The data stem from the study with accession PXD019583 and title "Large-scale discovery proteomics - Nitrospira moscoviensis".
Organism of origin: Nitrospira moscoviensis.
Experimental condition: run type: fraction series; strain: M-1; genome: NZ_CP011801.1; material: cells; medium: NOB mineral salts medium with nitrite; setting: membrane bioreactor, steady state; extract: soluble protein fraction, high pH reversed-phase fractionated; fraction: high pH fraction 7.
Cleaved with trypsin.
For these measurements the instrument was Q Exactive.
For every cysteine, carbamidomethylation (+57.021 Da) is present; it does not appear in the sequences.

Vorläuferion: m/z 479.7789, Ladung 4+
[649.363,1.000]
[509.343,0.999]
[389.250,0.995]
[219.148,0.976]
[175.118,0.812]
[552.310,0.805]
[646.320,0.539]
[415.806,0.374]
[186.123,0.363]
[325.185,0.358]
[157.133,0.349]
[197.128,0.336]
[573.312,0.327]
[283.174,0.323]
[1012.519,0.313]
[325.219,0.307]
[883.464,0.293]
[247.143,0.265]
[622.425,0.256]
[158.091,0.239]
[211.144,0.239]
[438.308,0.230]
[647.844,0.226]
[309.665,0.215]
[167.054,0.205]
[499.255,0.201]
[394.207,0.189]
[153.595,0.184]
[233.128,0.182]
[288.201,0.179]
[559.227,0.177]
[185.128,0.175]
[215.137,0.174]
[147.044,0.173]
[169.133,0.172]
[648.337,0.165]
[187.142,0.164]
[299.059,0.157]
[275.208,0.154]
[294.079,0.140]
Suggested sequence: ALKPVIPGKESFPYTLR
Assignment confidence: almost certain
Runners-up: none in contention
Mods: none; Molecular formula: C91H146N22O23; Monoisotopic mass: 1915.0931 Da; Precursor mass error: -3.5 ppm; Backbone bonds with an ion: 9 of 16; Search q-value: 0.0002; Source protein: Polyribonucleotide nucleotidyltransferase (pnp, A0A0K2GJQ2); Taxon: Nitrospira moscoviensis; Observed mass: 1915.086 Da; Order not fixed by the main ion series: A1-L2, K3-V5, P7-E10, S11-F12
Fragment assignments: a2 = 157.13; y1-NH3 = 158.09; y1 = 175.12; b2 = 185.13; y3-H2O++ = 186.12; int(TL-CO) = 187.14; b4-NH3++ = 197.13; int(IP) = 211.14; int(TL) = 215.14; int(PGK) = 283.17; y2 = 288.20; y5++ = 325.19; y3 = 389.25; int(LKPV) = 438.31; b5 = 509.34; y4 = 552.31; b6 = 622.43; int(PGKESF) = 646.32; y11++ = 647.84; y5 = 649.36; y7 = 883.46